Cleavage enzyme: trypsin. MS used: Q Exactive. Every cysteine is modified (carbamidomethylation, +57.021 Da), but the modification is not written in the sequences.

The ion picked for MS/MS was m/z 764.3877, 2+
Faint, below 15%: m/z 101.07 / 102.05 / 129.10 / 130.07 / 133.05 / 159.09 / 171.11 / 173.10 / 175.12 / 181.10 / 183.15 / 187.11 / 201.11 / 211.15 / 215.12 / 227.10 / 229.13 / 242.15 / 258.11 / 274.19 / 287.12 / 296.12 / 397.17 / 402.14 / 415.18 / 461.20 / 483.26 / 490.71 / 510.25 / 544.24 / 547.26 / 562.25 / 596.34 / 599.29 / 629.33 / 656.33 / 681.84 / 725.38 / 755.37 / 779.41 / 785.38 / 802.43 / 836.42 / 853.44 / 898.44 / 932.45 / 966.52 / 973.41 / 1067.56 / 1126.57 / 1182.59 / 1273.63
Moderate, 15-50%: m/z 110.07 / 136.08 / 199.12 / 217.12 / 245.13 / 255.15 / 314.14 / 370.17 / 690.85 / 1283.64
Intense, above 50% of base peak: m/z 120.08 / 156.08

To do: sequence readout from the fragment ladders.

The precursor has m/z 764.3877 and charge 2+, which gives a neutral mass of 1526.761 Da.

y-ion ladder, read starting at the C-terminus, from H2O plus a proton (19.018):
y1 156.08: +137.06 = H
y2 255.15: +99.07 = V
y3 370.17: +115.02 = D
y4 483.26: +113.09 = L/I
y5 596.34: +113.08 = L/I
y6 725.38: +129.04 = E
y7 853.44: +128.06 = Q
y8 966.52: +113.08 = L/I
y9 1067.56: +101.04 = T
y10 1182.59: +115.03 = D
y11 1283.64: +101.05 = T
Whole peptide (MH+) minus the last y ion: 244.13 = a gap that could be F + P, or L/I + M

The b ladder begins at 1.007 (a proton) and is read from the N-terminus:
b2 245.13: +244.12 = a gap that could be F + P, or L/I + M
b4 461.20: +216.07 = a gap that could be D + T, or E + S
b5 562.25: +101.05 = T
b? 932.45: +370.20 = a gap (residues unknown)
b? 1273.63: +341.18 = a gap (residues unknown)
What is left from the last b ion to MH+ less water: 236.13 = a gap that could be H + V

The steps fix {244.12}TDTLQELLDVH, where a mass stands for residues that they leave open. Any L could be I.

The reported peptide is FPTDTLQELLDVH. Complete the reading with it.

FP weighs 244.121, for the gap of 244.12.
Peptide mass: 1526.762 Da (calculated).

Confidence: secure, 99%
Peak annotations:
* 101.07 = Q immonium
* 102.05 = E immonium
* 110.07 = H immonium
* 120.08 = F immonium
* 156.08 = y1+
* 242.15 = LQ internal
* 245.13 = b2+
* 255.15 = y2+
* 258.11 = QE internal
* 296.12 = PTD-H2O internal
* 314.14 = PTD internal
* 370.17 = y3+
* 415.18 = PTDT internal
* 461.20 = b4+
* 483.26 = y4+
* 544.24 = b5-H2O+
* 562.25 = b5+
* 596.34 = y5+
* 681.84 = y12-H2O++
* 690.85 = y12++
* 725.38 = y6+
* 755.37 = parent-H2O++
* 785.38 = b7-H2O+
* 836.42 = y7-NH3+
* 853.44 = y7+
* 932.45 = b8+
* 966.52 = y8+
* 1067.56 = y9+
* 1182.59 = y10+
* 1273.63 = b11+
* 1283.64 = y11+